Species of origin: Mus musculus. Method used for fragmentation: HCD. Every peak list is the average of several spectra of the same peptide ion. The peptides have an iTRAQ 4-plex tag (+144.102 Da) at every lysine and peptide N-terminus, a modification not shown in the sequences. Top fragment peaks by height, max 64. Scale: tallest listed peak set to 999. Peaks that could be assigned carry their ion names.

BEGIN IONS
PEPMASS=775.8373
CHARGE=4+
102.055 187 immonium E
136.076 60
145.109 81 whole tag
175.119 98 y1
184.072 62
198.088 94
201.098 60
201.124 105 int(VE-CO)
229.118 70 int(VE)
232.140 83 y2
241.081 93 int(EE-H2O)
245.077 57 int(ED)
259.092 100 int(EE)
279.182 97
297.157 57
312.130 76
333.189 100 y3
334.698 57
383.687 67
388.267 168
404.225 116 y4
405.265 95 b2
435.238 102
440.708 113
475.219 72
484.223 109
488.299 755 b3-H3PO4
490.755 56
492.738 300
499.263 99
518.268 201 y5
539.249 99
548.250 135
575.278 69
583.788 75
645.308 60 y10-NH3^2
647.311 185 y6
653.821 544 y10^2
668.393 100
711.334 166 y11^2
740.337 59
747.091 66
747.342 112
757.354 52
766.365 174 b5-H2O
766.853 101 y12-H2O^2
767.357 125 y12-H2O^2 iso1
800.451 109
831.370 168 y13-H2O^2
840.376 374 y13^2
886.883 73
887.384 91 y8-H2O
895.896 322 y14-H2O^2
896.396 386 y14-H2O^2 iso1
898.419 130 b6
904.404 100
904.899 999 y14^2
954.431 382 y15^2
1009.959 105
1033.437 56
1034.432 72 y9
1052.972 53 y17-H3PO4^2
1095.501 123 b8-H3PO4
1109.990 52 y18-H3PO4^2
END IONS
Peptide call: LFT[Phospho]PTNS[Phospho]QVEEEDKEEEENATGR
Reliability: 75%
Alternative assignments: LFT[Phospho]PT[Phospho]NSQVEEEDKEEEENATGR (25%)
These differ only in where the modification sits.